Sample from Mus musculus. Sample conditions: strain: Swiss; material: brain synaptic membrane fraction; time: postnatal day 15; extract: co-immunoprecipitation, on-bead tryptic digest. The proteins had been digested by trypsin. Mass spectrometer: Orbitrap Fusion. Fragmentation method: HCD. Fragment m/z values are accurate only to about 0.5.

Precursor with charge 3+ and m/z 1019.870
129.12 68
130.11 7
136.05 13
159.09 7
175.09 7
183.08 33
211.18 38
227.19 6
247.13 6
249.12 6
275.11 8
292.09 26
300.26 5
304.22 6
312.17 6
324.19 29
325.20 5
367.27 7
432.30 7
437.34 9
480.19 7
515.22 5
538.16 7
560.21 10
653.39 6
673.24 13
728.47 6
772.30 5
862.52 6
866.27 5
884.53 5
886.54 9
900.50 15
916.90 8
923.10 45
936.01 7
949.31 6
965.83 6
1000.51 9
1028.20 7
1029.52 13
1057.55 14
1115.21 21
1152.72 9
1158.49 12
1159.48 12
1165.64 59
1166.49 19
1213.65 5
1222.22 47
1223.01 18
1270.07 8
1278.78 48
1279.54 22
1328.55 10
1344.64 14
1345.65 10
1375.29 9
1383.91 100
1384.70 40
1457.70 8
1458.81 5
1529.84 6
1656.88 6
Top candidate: YKPIILTDDQVDQALWEEQVLQKER
Est. probability: 99%
Alternative assignments: nothing close
Calculated mass: 3056.5819 Da
Matched intensity: 56%
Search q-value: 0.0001
From protein: Mitochondrial import inner membrane translocase subunit Tim29 (Timm29, Q8BGX2)
Taxon: Mus musculus
Residues the ladder does not order: Y1-K2, P3-I4, V20-L21
Fragment annotation:
Y immonium: 136.05
W immonium: 159.09
y1: 175.09
b2-NH3: 275.11
b2: 292.09
y2: 304.22
y3: 432.30
y8^2: 515.22
y4: 560.21
y5 or y10^2: 673.24
b6: 728.47
y6: 772.30
y14^2: 886.54
y7: 900.50
y23^3: 923.10
y15^2: 936.01
y16^2: 1000.51
y8: 1029.52
y17^2: 1057.55
y18^2: 1115.21
y9: 1158.49
y19^2: 1165.64
y20^2: 1222.22
y21^2: 1278.78
y10: 1344.64
y10 iso1: 1345.65
y23^2: 1383.91
y11: 1457.70
y11 iso1: 1458.81
b13: 1529.84
y13: 1656.88